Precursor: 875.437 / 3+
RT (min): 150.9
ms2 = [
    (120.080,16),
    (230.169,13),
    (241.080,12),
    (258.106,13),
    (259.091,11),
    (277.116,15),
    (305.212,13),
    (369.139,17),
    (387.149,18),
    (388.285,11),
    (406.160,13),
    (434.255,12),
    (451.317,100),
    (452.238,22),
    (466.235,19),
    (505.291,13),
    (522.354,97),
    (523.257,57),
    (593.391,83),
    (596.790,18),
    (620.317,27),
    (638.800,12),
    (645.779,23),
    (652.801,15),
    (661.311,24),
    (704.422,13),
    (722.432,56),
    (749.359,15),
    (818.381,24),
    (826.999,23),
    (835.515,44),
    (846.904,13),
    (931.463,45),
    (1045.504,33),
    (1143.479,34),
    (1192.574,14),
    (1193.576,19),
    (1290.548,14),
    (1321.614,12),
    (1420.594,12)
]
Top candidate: [TMTpro]-EADES[Phospho]LNFEEQILEAAK[TMTpro]
Confidence: 99%
PTMs: a TMTpro tag on the N-terminus, phosphorylation on S5 and a TMTpro tag on K17
Theoretical neutral mass: 2623.2915 Da
Matched intensity: 75%
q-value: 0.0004
Precursor neutral mass: 2623.289 Da
Residues the ladder does not order: S5-N7, E9-I12
Peak labels: 120.08 (imm. F); 241.08 (internal EE-18); 258.11 (internal EQ); 259.09 (internal EE); 277.12 (internal FE); 305.21 (tag ion); 369.14 (internal EEQ-18); 387.15 (internal EEQ); 406.16 (internal FEE); 434.26 (b1); 451.32 (y1); 505.29 (b2); 522.35 (y2); 593.39 (y3); 620.32 (b3); 704.42 (y4-18); 722.43 (y4); 749.36 (b4); 818.38 (b5-98); 835.52 (y5); 931.46 (b6-98); 1045.50 (b7-98); 1143.48 (b7); 1192.57 (b8-98); 1193.58 (b8-98 M+1); 1290.55 (b8); 1321.61 (b9-98)

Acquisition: Digestion protease: trypsin. Dissociation method: HCD.